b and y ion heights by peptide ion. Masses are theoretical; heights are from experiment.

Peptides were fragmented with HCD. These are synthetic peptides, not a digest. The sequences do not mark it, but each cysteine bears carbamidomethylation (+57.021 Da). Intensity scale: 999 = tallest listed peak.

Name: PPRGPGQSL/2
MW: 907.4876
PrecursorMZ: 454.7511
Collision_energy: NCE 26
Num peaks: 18
132.102 108 y1
195.113 14 b2
219.134 334 y2
281.658 12 b6^2+
345.688 359 b7^2+
347.193 14 y3
351.214 45 b3
389.204 552 b8^2+
406.225 308 y8^2+
408.235 34 b4
501.267 26 y5
505.288 11 b5
558.288 38 y6
562.310 80 b6
690.368 428 b7
714.389 86 y7
777.400 94 b8
811.442 999 y8

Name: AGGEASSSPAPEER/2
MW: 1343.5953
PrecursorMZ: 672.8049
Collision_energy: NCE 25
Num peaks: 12
315.130 304 b4
386.167 197 b5
473.199 127 b6
530.257 291 y4
560.231 107 b7
647.263 161 b8
698.347 999 y6
785.379 405 y7
815.353 101 b10
872.411 463 y8
959.443 599 y9
1030.480 331 y10

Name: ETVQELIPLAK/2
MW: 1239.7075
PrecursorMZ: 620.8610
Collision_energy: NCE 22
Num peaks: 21
147.113 60 y1
218.150 57 y2
231.098 88 b2
330.166 55 b3
331.234 17 y3
428.287 999 y4
456.282 210 y8^2+
458.225 60 b4
505.816 251 y9^2+
541.371 288 y5
556.340 27 y10^2+
587.267 66 b5
654.455 312 y6
700.351 104 b6
783.497 410 y7
813.435 141 b7
910.488 3 b8
911.556 322 y8
1010.624 103 y9
1023.572 7 b9
1094.609 21 b10

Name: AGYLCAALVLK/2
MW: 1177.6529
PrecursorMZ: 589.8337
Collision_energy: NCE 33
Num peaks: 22
129.066 44 b2
147.113 152 y1
260.197 234 y2
292.129 774 b3
359.265 173 y3
387.731 73 y7^2+
405.213 71 b4
444.273 108 y8^2+
472.349 114 y4
525.804 26 y9^2+
543.386 163 y5
554.315 3 y10^2+
565.244 15 b5
614.424 409 y6
636.281 19 b6
707.318 23 b7
774.454 999 y7
820.402 19 b8
887.538 411 y8
919.471 8 b9
1050.602 34 y9
1107.623 28 y10

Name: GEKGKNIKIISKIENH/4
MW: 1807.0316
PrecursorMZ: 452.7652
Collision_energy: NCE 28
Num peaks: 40
156.077 486 y1
187.071 170 b2
250.645 10 b5^2+
256.627 296 y4^2+
270.120 142 y2
307.666 33 b6^2+
315.166 14 b3
320.674 53 y5^2+
361.217 30 y9^3+
372.188 20 b4
398.912 30 y10^3+
399.162 375 y3
420.732 131 y7^2+
428.256 227 b8^2+
432.938 157 b12^3+
436.926 76 y11^3+
470.633 145 b13^3+
477.274 325 y8^2+
479.624 22 y12^3+
484.798 129 b9^2+
498.631 518 y13^3+
500.283 65 b5
512.246 382 y4
513.647 26 b14^3+
541.322 999 y9^2+
541.330 999 y14^3+
541.340 999 b10^2+
551.661 80 b15^3+
584.856 157 b11^2+
597.864 47 y10^2+
614.326 35 b6
648.904 260 b12^2+
654.885 74 y11^2+
727.373 166 y6
747.444 21 y13^2+
840.457 51 y7
855.505 26 b8
953.541 19 y8
968.589 15 b9
1081.673 22 b10

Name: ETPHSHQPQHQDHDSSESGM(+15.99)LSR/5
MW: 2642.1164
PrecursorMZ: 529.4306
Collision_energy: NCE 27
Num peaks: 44
175.119 69 y1
188.121 49 y3^2+
231.098 79 b2
261.639 159 y4^2+
262.151 466 y2
290.150 102 y5^2+
333.666 87 y6^2+
375.235 999 y3
393.848 5 b10^3+
409.183 37 b7^2+
441.703 28 y8^2+
465.209 11 b4
520.563 11 b13^3+
521.739 10 b9^2+
534.558 24 y14^3+
552.241 9 b5
558.905 9 b14^3+
577.245 46 y15^3+
579.292 183 y5
587.916 32 b15^3+
590.268 14 b10^2+
609.596 34 y16^3+
611.262 134 y11^2+
616.926 60 b16^3+
659.941 169 b17^3+
666.324 118 y6
688.951 77 b18^3+
689.300 95 b6
707.958 258 b19^3+
711.811 12 b12^2+
726.979 9 y19^3+
732.805 7 y13^2+
756.970 36 b20^3+
795.367 15 y7
801.334 17 y14^2+
817.359 15 b7
837.854 9 b14^2+
865.363 12 y15^2+
881.370 12 b15^2+
882.399 17 y8
924.886 7 b16^2+
969.431 6 y9
989.407 13 b17^2+
1061.434 17 b19^2+